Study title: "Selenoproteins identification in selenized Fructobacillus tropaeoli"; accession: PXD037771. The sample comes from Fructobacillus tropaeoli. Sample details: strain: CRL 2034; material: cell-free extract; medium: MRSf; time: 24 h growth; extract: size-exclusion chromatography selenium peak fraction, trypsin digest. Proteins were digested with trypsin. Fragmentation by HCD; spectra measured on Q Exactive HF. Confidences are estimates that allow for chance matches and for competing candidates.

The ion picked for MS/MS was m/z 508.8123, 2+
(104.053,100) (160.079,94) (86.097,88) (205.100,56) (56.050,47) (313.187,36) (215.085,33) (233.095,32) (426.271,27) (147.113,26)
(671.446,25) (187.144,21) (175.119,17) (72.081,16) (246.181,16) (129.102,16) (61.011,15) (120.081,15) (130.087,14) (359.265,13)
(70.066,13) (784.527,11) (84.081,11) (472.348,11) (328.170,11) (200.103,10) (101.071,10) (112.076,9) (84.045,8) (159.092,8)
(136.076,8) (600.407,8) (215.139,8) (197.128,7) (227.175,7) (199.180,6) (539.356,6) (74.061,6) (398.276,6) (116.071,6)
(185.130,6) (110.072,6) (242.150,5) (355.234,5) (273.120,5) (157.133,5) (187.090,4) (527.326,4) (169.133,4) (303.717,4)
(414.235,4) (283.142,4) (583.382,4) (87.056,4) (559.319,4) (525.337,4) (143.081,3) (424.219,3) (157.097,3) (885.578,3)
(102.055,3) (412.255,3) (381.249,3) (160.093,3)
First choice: MTLAQLIVK
Posterior probability: 0.99
Other contenders: n/a
Modifications: none
Chemical formula: C46H85N11O12S
Calculated mass: 1015.6100 Da
Precursor error: +0.1 ppm
Share of listed intensity explained: 68%
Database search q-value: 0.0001
From protein: Argininosuccinate synthase (argG, A0A3F3H339)
Species: Fructobacillus tropaeoli
Stretches of unproven order: none
Ions assigned: 72.08 = immonium V, 74.06 = immonium T, 84.05 = immonium Q-NH3, 84.08 = immonium K-NH3, 86.10 = immonium L/I, 101.07 = immonium Q, 104.05 = immonium M, 129.10 = y1-H2O, 130.09 = y1-NH3, 147.11 = y1, 157.13 = internal-LA-CO, 185.13 = internal-LA, 187.14 = internal-TL-CO, 197.13 = internal-TL-H2O, 199.18 = internal-LI-CO, 200.10 = internal-AQ, 205.10 = a2, 215.09 = b2-H2O, 215.14 = internal-TL, 227.18 = internal-LI, 233.10 = b2, 242.15 = internal-QL, 246.18 = y2, 313.19 = internal-LAQ, 328.17 = b3-H2O, 355.23 = internal-QLI, 359.27 = y3, 414.24 = internal-TLAQ, 426.27 = internal-LAQL, 472.35 = y4, 583.38 = y5-NH3, 600.41 = y5, 671.45 = y6, 784.53 = y7, 885.58 = y8